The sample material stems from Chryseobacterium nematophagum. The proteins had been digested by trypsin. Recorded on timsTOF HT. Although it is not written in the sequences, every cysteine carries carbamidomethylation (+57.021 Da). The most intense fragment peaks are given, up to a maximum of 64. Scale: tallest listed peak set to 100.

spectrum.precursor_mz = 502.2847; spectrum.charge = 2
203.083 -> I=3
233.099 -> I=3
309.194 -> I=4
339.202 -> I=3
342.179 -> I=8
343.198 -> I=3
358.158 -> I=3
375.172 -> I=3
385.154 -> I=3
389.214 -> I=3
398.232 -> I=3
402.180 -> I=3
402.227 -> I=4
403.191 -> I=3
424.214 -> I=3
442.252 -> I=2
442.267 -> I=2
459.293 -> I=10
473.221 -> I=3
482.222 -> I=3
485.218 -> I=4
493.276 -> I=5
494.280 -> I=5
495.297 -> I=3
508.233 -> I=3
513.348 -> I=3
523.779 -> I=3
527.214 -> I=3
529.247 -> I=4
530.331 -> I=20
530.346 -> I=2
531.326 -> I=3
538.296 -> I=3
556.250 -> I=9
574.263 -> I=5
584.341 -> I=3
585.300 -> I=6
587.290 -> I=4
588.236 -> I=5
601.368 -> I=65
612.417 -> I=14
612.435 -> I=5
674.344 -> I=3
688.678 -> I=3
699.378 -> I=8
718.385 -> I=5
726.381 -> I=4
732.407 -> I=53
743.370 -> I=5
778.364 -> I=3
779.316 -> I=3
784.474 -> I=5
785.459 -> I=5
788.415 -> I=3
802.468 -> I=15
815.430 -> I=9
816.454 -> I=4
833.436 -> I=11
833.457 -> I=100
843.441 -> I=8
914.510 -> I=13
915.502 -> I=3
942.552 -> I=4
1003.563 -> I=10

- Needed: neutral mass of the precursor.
  1002.555 Da, from (m/z − 1.00728) × 2.

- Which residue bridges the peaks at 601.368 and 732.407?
  The residue matching the gap of 131.039 is methionine (M), residue mass 131.040.

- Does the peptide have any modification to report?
  No modifications to list.

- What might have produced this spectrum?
  AVTMAAQAIK
Conf.: almost certain, 99%

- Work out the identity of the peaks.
  - internal MA, 203.083
- internal AAQA, 342.179
- internal TMAA, 375.172
- internal MAAQ, 402.180
- y4-NH3+, 442.267
- y4+, 459.293
- precursor-H2O++, 493.276
- y5+, 530.331
- y6-NH3+, 584.341
- y6+, 601.368
- y7+, 732.407
- y8+, 833.457
- y9-H2O+, 914.510
- y9-NH3+, 915.502
- precursor+, 1003.563

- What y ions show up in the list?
  y4, y5, y6, y7 and y8.

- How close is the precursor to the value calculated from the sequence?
  The expected m/z is 502.2839, making the error +1.6 ppm.

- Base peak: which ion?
  For m/z 833.457, the assignment is y8+: the last 8 residues (TMAAQAIK), charge 1+.